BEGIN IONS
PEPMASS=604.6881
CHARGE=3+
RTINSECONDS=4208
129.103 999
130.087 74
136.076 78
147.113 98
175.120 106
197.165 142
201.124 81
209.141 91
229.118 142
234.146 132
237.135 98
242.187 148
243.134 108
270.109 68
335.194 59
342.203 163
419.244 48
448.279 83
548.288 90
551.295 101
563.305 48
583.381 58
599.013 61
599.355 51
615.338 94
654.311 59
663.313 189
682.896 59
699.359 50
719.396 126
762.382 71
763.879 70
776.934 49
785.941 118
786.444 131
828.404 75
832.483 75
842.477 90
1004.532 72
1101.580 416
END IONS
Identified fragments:
m/z 147.11: y1
m/z 234.15: y2
m/z 335.19: y3
m/z 448.28: y4
m/z 563.31: y5
m/z 719.40: y7
m/z 832.48: y8
m/z 1004.53: y10
m/z 1101.58: y11
m/z 551.30: y11²⁺
m/z 615.34: y12²⁺
m/z 785.94: y15²⁺
m/z 842.48: y16²⁺
m/z 242.19: b2
m/z 583.38: b5
m/z 682.90: b13²⁺
m/z 129.10: y1-H2O
m/z 130.09: y1-NH3
m/z 776.93: y15-H2O²⁺
m/z 599.01: precursor-NH3³⁺
m/z 201.12: int. EV-CO
m/z 229.12: int. EV
m/z 243.13: int. IE
m/z 270.11: int. PGD
m/z 342.20: int. IEV
m/z 786.44: y15²⁺ 13C
Putative peptide: KIEVIKPGDLGVDLTSK
Confidence: 0.99
Theoretical neutral mass: 1811.0404 Da
Intensity explained: 75%
Backbone bonds with an ion: 12 of 16
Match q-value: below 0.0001
Protein: Electron transfer flavoprotein subunit beta (ETFB, P38117)
Observed mass: 1811.042 Da
Order not fixed by the main ion series: E3-I5, G8-D9, G11-V12

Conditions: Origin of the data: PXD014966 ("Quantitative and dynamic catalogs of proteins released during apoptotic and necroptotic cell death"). Organism of origin: Homo sapiens. Sample conditions: time: 7 h; method: label-free. Digestion was done with trypsin. The method of fragmentation was HCD.